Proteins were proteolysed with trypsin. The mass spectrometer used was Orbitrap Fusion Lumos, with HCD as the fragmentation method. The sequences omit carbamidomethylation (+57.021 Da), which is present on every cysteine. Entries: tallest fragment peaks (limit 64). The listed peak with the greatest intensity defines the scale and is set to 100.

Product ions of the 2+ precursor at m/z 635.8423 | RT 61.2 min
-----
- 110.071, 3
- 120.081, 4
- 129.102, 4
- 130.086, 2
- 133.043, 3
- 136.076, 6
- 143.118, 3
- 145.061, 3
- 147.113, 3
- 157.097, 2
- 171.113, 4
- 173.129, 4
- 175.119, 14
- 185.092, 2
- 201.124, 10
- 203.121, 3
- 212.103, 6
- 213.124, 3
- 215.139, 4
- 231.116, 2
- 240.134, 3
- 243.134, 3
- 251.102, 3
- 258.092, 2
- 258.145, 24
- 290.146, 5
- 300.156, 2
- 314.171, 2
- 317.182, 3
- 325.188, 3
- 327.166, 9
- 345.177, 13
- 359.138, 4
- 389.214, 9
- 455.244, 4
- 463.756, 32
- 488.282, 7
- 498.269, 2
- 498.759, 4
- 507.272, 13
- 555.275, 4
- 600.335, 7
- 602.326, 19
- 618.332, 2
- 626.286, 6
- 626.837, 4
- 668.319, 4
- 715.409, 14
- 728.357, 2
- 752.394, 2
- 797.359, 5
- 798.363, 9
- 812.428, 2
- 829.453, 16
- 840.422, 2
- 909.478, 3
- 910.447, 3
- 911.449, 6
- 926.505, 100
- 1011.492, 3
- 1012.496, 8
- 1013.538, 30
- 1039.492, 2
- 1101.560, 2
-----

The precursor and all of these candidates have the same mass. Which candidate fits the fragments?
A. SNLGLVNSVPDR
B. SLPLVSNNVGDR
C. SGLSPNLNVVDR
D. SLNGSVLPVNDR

Candidate C, SGLSPNLNVVDR.

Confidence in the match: 99%
Fragment matches:
175.119 y(1)
290.146 y(2)
389.214 y(3)
488.282 y(4)
602.326 y(5)
715.409 y(6)
829.453 y(7)
926.505 y(8)
463.756 y(8)++
1013.538 y(9)
507.272 y(9)++
145.061 b(2)
258.145 b(3)
345.177 b(4)
812.428 y(7)-NH3
909.478 y(8)-NH3
455.244 y(8)-NH3++
498.269 y(9)-H2O++
498.759 y(9)-NH3++
240.134 b(3)-H2O
327.166 b(4)-H2O
317.182 a(4)
626.837 p-H2O++
143.118 GL-CO internal
157.097 SP-CO internal
171.113 GL internal
173.129 LS-CO internal
185.092 SP internal
201.124 LS internal
212.103 PN internal
314.171 VVD internal
325.188 PNL internal
Further peaks fit a co-eluting peptide: CPTLEQYAMR, 2+, precursor 634.79. Ions: b(2) 258.092, b(3) 359.138, y(5) 668.319, y(6) 797.359, y(7) 910.447, y(8) 1011.492